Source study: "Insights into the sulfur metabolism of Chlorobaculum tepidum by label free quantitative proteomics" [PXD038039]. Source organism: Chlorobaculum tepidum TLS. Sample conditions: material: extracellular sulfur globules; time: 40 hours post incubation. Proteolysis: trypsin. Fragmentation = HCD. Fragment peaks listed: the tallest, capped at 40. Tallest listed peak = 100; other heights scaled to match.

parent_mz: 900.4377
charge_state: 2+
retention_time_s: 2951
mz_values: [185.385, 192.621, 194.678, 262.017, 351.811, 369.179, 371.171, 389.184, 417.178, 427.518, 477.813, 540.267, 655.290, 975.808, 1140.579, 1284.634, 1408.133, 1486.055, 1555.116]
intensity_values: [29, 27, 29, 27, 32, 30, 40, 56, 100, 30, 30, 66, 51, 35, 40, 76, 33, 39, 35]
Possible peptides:
1) [-17.0265]-QASFVGSTSALLDYTEK [0.90]
Modifications: cyclisation to pyroglutamate on the N-terminus | Calculated mass: 1798.8625 Da | Precursor mass error: -0.9 ppm | Matched intensity: 48% | Backbone bonds with an ion: 5 of 16 | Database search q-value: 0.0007 | From protein: Quinolinate synthase (nadA, Q8KEW2) | Taxon: Chlorobaculum tepidum | Observed mass: 1798.861 Da
Peak labels:
y(4)	540.27
y(5)	655.29
y(10)	1140.58
y(12)	1284.63
b(4)	417.18
a(4)	389.18